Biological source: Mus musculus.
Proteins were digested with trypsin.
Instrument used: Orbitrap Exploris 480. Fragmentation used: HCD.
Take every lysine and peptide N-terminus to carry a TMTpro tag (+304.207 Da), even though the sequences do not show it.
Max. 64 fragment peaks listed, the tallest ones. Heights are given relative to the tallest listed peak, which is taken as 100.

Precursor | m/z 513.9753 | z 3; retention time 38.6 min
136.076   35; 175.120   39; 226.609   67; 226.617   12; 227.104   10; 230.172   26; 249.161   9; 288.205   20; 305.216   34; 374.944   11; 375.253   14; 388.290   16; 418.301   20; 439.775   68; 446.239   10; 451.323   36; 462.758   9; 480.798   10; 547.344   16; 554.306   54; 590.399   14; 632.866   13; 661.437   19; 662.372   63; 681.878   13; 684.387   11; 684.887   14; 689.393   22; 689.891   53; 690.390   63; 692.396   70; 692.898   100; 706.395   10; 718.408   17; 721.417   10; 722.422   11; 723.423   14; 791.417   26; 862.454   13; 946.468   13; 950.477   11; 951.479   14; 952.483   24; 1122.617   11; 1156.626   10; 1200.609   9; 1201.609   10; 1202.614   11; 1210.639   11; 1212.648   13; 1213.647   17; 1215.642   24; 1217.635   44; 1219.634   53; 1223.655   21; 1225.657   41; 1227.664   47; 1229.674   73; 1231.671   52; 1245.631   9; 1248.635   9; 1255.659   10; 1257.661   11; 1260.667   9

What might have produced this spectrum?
{"LEDEAARK": "very strong"}

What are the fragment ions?
305.216 → cleaved tag
375.253 → y4^2
418.301 → b1
439.775 → y5^2
451.323 → y1
547.344 → b2
590.399 → y2-17
661.437 → y3-17
662.372 → b3
791.417 → b4
862.454 → b5
1122.617 → y7

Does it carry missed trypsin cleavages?
Cleavage was missed after R7, for a total of 1.

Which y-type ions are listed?
y1, y4, y5 and y7.